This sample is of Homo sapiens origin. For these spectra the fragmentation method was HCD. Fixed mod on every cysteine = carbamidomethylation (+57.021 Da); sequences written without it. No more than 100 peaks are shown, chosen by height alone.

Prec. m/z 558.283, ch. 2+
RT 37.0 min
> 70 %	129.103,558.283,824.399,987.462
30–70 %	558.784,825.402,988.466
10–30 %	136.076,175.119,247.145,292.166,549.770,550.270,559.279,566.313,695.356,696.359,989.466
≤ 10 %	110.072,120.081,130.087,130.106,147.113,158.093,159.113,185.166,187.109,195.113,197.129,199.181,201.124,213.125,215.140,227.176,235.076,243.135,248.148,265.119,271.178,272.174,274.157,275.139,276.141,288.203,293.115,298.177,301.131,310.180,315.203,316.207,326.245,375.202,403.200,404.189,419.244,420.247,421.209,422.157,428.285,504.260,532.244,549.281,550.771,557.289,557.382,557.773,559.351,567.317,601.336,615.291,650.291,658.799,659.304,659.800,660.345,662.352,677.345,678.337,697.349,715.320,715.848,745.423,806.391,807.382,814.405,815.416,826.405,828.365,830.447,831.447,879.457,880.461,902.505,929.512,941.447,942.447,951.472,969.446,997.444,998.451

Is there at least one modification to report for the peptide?
None to report.

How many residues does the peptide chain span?
8 residues.

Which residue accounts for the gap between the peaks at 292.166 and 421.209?
Gap: 129.043 | Match: glutamate (E) | Residue mass: 129.043

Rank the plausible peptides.
KYEEFMLR
Probability correct: 0.99

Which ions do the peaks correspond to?
120.081  imm F
136.076  imm Y
158.093  y1-NH3+
175.119  y1+
265.119  int(YE-CO)
271.178  y2-NH3+
274.157  b2-H2O+
275.139  b2-NH3+
276.141  b2-NH3+ isotope
288.203  y2+
292.166  b2+
293.115  int(YE)
403.200  b3-H2O+
419.244  y3+
420.247  y3+ isotope
421.209  b3+
422.157  int(YEE)
532.244  b4-H2O+
549.281  parent-H2O++
549.770  parent-NH3++
550.270  parent-NH3++ isotope
550.771  parent-NH3++ 2nd isotope
558.283  parent++
558.784  parent++ isotope
566.313  y4+
567.317  y4+ isotope
677.345  y5-H2O+
695.356  y5+
696.359  y5+ isotope
806.391  y6-H2O+
824.399  y6+
825.402  y6+ isotope
826.405  y6+ 2nd isotope
828.365  b6+
941.447  b7+
942.447  b7+ isotope
969.446  y7-H2O+
987.462  y7+
988.466  y7+ isotope
989.466  y7+ 2nd isotope

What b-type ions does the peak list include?
b2, b3, b6 and b7.

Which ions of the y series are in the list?
y1, y2, y3, y4, y5, y6 and y7.

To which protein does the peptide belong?
E3 ubiquitin-protein ligase RNF19B (RNF19B, Q6ZMZ0), residues 187 to 194 (shared; other genes: 1).

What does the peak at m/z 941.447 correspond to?
That's b7+ at m/z 941.447, in other words the first 7 residues (KYEEFML), charge 1+.